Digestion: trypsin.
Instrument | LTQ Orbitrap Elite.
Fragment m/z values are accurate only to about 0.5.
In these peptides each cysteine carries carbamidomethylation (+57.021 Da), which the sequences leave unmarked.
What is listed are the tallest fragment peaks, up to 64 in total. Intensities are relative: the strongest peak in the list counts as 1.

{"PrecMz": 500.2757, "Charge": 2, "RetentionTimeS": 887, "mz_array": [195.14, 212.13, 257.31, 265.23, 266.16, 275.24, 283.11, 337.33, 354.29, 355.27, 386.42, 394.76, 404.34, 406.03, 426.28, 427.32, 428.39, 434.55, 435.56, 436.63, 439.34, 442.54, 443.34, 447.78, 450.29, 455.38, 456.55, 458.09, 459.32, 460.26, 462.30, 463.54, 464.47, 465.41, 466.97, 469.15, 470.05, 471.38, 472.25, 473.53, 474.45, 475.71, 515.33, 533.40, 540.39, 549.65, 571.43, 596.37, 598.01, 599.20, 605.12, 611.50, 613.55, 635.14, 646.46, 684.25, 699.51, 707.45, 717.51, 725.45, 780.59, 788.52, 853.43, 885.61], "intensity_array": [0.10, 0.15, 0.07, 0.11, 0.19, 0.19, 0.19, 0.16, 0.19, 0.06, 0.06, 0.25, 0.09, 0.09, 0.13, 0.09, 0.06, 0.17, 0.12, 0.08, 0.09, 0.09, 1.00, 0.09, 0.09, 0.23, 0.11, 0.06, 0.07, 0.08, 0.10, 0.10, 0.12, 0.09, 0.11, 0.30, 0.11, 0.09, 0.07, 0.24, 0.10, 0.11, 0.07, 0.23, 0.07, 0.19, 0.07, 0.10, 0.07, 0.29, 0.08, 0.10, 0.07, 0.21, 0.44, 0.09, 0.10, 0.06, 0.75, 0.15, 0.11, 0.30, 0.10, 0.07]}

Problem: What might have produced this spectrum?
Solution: NPAAIEEKK - 0.99

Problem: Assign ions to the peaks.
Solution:
275.24,y2
404.34,y3
533.40,y4
646.46,y5
717.51,y6
788.52,y7
394.76,y7++
885.61,y8
443.34,y8++
212.13,b2
283.11,b3
354.29,b4
596.37,b6
725.45,b7
853.43,b8
257.31,y2-H2O
515.33,y4-H2O
699.51,y6-H2O
195.14,b2-NH3
265.23,b3-H2O
266.16,b3-NH3
450.29,b5-NH3
707.45,b7-H2O
439.34,a5
355.27,b4 13C

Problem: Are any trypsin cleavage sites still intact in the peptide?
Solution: 1, C-terminal to K8.